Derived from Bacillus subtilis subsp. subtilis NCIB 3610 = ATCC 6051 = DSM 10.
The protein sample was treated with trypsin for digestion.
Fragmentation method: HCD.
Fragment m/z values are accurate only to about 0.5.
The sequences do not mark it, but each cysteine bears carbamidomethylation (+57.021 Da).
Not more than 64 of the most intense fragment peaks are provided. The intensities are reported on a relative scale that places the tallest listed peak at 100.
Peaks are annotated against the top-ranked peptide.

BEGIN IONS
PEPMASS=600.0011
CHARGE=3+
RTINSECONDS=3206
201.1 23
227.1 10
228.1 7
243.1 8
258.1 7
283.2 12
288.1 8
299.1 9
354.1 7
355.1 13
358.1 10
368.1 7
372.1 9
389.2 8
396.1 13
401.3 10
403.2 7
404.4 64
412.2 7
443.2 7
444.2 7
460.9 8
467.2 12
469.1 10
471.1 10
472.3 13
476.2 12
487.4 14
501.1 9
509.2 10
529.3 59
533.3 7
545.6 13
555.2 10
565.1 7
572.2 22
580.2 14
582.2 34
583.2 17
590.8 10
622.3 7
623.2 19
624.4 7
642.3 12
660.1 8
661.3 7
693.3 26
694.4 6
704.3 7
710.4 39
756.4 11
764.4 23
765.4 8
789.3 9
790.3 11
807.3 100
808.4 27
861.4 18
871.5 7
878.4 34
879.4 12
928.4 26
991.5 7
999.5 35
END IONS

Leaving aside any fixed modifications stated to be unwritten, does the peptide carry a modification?
None to report.

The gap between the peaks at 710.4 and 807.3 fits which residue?
Measured gap 96.9 versus residue mass 97.1: a match to proline (P).

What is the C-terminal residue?
That is lysine (K).

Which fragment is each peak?
y2-NH3	258.1
b4	354.1
y3-NH3	372.1
y3	389.2
y7++	404.4
y8++	460.9
b5	467.2
y4	476.2
b10-H2O++	487.4
b6	580.2
y5	623.2
y5 isotope	624.4
b7	693.3
b7 isotope	694.4
y6	710.4
b8	764.4
b8 isotope	765.4
y7-H2O	789.3
y7-NH3	790.3
y7	807.3
y7 isotope	808.4
b9	878.4
b9 isotope	879.4
b10	991.5

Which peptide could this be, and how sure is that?
APGQILLANLPSFSNQK
Confidence: high

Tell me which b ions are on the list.
b4, b5, b6, b7, b8, b9 and b10.

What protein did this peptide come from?
Uncharacterized protein YtxK (ytxK, P37876), residues 296 to 312.